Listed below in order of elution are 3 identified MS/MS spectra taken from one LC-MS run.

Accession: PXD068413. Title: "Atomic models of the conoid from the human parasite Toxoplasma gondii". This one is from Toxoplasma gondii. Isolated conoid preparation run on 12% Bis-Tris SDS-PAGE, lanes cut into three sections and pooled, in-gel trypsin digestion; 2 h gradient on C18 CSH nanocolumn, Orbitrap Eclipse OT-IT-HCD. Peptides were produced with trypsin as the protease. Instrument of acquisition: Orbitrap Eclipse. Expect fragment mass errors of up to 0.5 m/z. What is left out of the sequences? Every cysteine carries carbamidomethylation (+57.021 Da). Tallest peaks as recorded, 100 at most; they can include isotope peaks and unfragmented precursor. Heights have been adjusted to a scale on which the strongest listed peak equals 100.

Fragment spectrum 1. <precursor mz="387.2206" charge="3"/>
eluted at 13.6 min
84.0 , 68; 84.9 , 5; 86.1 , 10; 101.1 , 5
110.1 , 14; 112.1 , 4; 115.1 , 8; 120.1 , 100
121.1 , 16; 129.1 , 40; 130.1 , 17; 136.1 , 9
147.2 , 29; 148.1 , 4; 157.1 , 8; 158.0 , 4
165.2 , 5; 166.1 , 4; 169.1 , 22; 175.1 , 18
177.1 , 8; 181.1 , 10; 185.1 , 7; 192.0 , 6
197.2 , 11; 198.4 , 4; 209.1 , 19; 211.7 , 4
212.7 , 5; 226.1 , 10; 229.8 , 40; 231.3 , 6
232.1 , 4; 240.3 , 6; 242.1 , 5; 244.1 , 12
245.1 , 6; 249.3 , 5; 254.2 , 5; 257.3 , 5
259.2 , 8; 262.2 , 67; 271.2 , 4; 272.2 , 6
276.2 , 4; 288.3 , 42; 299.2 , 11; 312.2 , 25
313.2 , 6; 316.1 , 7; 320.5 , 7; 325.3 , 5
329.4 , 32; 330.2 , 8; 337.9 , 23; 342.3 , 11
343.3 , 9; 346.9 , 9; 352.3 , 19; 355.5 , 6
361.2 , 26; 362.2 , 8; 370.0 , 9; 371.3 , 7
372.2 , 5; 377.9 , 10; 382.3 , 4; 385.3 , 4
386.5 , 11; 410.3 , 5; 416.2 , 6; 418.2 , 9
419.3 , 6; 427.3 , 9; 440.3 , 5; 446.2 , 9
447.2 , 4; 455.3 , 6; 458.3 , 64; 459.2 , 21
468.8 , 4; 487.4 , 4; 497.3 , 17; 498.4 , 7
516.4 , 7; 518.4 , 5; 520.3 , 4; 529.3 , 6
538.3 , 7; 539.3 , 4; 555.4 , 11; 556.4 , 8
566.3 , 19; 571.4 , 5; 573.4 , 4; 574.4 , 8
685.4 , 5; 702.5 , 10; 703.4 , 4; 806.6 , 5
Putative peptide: KKPSGGFPVDK (99%)
Calculated monoisotopic mass: 1158.6397 Da | Precursor mass error: +0.2 ppm | Cleavages seen: 7 of 10 | Protein match: Uncharacterized protein (TGME49_249970, A0A125YY72) | Protein's organism: Toxoplasma gondii
Fragment ions:
* 120.1 = imm. F
* 129.1 = y1-H2O or b2 2+
* 147.2 = y1
* 229.8 = y4 2+
* 257.3 = b2
* 262.2 = y2
* 361.2 = y3
* 362.2 = y3 isotope
* 458.3 = y4
* 459.2 = y4 isotope
* 516.4 = y10 2+
* 555.4 = b6
* 702.5 = b7
* 703.4 = b7 isotope

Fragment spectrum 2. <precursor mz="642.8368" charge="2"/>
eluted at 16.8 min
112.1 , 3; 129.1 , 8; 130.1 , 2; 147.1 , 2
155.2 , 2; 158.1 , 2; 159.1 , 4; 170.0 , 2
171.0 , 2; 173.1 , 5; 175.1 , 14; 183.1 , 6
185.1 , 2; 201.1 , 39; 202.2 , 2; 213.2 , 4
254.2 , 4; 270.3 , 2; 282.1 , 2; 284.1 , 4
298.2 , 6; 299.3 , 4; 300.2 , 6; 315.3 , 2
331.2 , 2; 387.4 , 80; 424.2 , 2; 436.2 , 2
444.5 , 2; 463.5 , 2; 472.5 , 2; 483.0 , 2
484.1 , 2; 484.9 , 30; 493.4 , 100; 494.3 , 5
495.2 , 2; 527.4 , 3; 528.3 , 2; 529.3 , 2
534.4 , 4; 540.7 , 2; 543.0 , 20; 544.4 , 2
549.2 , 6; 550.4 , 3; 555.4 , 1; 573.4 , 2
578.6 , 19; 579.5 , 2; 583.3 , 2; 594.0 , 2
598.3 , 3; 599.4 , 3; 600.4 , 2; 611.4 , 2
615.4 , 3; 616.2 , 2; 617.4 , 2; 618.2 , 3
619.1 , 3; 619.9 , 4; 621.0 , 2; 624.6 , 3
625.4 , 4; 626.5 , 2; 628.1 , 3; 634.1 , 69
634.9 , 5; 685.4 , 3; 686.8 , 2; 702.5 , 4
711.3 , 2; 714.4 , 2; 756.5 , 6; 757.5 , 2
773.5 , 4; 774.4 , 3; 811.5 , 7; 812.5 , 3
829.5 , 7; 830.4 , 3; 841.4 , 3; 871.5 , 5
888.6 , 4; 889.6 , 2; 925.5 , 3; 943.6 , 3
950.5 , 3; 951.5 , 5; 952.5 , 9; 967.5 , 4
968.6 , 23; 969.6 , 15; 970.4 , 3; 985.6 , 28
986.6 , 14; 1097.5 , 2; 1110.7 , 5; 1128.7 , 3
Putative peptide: EAVPDASANVRR (99%)
Calculated monoisotopic mass: 1283.6582 Da | Precursor mass error: +0.6 ppm | Cleavages seen: 8 of 11 | Protein match: Alveolin domain containing intermediate filament IMC15 (ALV5, A0A125YIK3) | Protein's organism: Toxoplasma gondii
Fragment ions:
* 173.1 = a2
* 175.1 = y1
* 183.1 = b2-H2O
* 201.1 = b2
* 300.2 = b3
* 387.4 = y7 2+
* 493.4 = y9 2+
* 527.4 = y4-NH3
* 543.0 = y10 2+
* 578.6 = y11 2+
* 598.3 = y5-NH3
* 615.4 = y5
* 634.1 = precursor-H2O 2+
* 685.4 = y6-NH3
* 702.5 = y6
* 756.5 = y7-NH3
* 757.5 = y7-NH3 isotope
* 773.5 = y7
* 774.4 = y7 isotope
* 871.5 = y8-NH3
* 888.6 = y8
* 889.6 = y8 isotope
* 967.5 = y9-H2O
* 968.6 = y9-NH3
* 969.6 = y9-NH3 isotope
* 985.6 = y9
* 986.6 = y9 isotope
* 1110.7 = b11

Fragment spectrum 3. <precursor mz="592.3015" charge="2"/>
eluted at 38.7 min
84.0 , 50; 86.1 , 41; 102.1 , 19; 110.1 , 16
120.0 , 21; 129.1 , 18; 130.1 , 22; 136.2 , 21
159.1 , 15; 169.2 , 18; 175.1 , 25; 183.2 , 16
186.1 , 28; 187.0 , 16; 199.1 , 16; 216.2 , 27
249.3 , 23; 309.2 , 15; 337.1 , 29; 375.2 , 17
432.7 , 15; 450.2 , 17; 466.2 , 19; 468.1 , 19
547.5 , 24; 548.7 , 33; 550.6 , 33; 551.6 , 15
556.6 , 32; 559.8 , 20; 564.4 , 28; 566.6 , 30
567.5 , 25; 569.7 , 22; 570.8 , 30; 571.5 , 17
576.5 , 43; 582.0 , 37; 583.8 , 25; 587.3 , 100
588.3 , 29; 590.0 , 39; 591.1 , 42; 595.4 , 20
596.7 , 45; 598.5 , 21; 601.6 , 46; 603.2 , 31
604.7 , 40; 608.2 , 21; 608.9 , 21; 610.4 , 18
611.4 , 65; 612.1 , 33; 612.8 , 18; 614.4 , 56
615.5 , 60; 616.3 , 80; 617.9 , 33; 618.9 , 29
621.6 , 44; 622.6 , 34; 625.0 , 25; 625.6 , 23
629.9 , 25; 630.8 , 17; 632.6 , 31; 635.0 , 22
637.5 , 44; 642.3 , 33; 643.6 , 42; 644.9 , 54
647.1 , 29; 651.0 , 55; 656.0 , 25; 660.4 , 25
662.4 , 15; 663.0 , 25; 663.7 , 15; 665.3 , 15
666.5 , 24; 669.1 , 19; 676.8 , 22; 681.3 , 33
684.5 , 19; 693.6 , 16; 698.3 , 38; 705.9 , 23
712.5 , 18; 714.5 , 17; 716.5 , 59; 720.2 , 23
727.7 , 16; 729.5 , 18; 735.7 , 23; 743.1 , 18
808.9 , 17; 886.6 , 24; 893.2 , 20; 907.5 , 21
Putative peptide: EPAGLEPDSLR (90%)
Calculated monoisotopic mass: 1182.5881 Da | Precursor mass error: +0.3 ppm | Cleavages seen: 5 of 10 | Protein match: RNA recognition motif-containing protein (TGME49_320100, A0A125YP27) | Protein's organism: Toxoplasma gondii
Fragment ions:
* 86.1 = imm. L/I
* 102.1 = a1
* 175.1 = y1
* 199.1 = a2
* 337.1 = b4-H2O
* 375.2 = y3
* 450.2 = b5-H2O
* 587.3 = y5
* 588.3 = y5 isotope
* 716.5 = y6
* 886.6 = y8